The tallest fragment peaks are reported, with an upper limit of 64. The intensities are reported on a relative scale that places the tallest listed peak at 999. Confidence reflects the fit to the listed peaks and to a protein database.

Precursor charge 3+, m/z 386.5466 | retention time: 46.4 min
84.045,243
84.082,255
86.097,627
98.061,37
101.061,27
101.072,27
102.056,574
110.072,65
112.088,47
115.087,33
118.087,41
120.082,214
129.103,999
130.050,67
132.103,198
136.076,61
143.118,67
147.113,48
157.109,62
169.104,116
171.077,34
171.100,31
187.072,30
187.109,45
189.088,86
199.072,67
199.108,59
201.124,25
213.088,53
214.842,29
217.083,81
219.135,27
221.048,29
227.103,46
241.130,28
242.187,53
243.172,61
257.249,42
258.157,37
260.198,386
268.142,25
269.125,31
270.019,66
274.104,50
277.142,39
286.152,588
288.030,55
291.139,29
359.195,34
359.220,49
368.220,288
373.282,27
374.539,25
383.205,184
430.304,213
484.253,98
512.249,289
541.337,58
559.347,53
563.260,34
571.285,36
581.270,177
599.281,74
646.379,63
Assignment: REPESEGIKL (99%)
Mods: none
Theoretical neutral mass: 1156.6088 Da
Error: +7.9 ppm
Explained intensity: 63%
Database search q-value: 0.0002
Observed mass: 1156.618 Da
Order taken from the database: R1-E2
Matched peaks: 132.103 (y1), 260.198 (y2), 373.282 (y3), 430.304 (y4), 559.347 (y5), 646.379 (y6), 286.152 (b2), 383.205 (b3), 512.249 (b4), 599.281 (b5), 242.187 (y2-H2O), 243.172 (y2-NH3), 541.337 (y5-H2O), 268.142 (b2-H2O), 269.125 (b2-NH3), 581.270 (b5-H2O), 291.139 (b5-H2O++), 258.157 (a2), 484.253 (a4), 571.285 (a5), 187.072 (internal-EG), 189.088 (internal-ES-CO), 199.072 (internal-ES-H2O), 199.108 (internal-EP-CO), 217.083 (internal-ES), 227.103 (internal-EP), 274.104 (internal-SEG), 84.045 (imm(E-H2O)), 84.082 (imm(K-NH3)), 86.097 (imm(L/I)), 102.056 (imm(E)), 112.088 (imm(R-NH3))

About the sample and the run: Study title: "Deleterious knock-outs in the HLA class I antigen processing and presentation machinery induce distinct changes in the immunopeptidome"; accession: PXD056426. The biological source of the sample is Homo sapiens. No protease step here; the peptides were measured undigested. Peptides were fragmented with HCD and the spectra were recorded on Q Exactive HF.